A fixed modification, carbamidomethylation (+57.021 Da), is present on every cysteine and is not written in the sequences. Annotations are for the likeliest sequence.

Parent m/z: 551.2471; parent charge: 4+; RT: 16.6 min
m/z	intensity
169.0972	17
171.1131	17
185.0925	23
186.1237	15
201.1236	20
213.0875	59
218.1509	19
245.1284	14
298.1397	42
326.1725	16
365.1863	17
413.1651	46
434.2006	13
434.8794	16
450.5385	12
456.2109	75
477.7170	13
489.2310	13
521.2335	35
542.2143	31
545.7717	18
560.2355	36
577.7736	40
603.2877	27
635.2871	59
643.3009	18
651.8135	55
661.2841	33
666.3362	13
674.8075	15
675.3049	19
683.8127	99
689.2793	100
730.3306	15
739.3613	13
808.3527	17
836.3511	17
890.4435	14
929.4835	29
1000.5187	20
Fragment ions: 689.28 b6; 683.81 y12^2; 456.21 y12^3; 635.29 y11^2; 213.09 int(PD); 651.81 y12-CH4SO^2; 413.17 int(PAED); 298.14 int(PAE); 577.77 y10^2; 560.24 b5; 521.23 y9^2; 661.28 a6; 542.21 int(PAEDE); 603.29 y11-CH4SO^2; 185.09 int(PD-CO); 201.12 y2-NH3; 218.15 y2; 675.30 y12-NH3^2; 545.77 y10-CH4SO^2; 169.10 int(PA); 808.35 a7; 836.35 b7; 365.19 y3; 326.17 int(PDL); 674.81 y12-H2O^2; 730.33 y6; 245.13 b2; 666.34 y6-CH4SO; 477.72 y8^2; 489.23 y9-CH4SO^2; 434.20 y7^2
Hits:
1. FPAEDEFPDLSSHNNHM[Oxidation]AK [0.98]
PTMs: oxidation on M17; Chemical formula: C95H136N26O33S; Calculated monoisotopic mass: 2200.9484 Da; Precursor mass error: +4.9 ppm; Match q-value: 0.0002; Protein's organism: Mus musculus; Measured neutral mass: 2200.959 Da; Stretches of unproven order: F1-P2, A3-D5, N14-H16, A18-K19

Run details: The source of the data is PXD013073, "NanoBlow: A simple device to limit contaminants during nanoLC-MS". The sample under study is from Mus musculus. Experimental condition: material: brain tryptic digest; dose: 500 ng peptide injected. Digested with trypsin. The instrument in this experiment was Q Exactive; ions were fragmented by HCD.